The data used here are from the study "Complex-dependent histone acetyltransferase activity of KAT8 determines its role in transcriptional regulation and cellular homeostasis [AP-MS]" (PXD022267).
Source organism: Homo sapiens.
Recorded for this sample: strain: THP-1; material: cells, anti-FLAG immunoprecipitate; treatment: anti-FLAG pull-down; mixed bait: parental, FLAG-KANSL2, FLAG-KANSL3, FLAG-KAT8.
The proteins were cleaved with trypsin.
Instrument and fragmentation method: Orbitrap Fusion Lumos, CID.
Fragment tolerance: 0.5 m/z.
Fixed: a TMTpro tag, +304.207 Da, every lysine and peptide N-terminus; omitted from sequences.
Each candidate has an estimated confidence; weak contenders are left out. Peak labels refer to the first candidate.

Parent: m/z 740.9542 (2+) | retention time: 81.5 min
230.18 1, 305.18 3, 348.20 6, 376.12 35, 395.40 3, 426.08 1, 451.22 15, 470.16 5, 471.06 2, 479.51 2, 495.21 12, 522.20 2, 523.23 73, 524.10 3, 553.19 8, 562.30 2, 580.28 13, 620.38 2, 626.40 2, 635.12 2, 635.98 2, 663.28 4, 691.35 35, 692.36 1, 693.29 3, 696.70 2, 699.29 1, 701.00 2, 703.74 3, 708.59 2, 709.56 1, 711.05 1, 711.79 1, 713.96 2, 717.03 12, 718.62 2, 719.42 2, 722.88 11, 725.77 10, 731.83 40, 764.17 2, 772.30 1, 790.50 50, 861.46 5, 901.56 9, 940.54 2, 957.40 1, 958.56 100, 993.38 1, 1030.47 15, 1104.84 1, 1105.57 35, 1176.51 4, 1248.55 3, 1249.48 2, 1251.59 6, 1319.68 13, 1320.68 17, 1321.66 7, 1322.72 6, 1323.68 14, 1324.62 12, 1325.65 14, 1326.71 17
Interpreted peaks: y1 +K 451.22, y2 +E 580.28, y3 +I 693.29, y4 +P 790.50, y5 +A 861.46, y6 +P 958.56, y7 +F 1105.57, y7++ 553.19, b1 +A 376.12, b2 +F 523.23, b4 +PA 691.35, b6 +PI 901.56, b7 +E 1030.47, y6-H2O 940.54, a1 348.20, a2 495.21, a4 663.28, precursor-H2O++ 731.83, b2 13C 524.10, b4 13C 692.36
Peptide candidates: {"AFPAPIEK": 0.99}
Molecular formula: C58[13C]14H115N11[15N]4O17 | Mass error: -0.5 ppm | Bonds covered: 7 of 7 | Measured neutral mass: 1479.894 Da | Termini: one end was not made by the enzyme | Order not shown by the fragments: none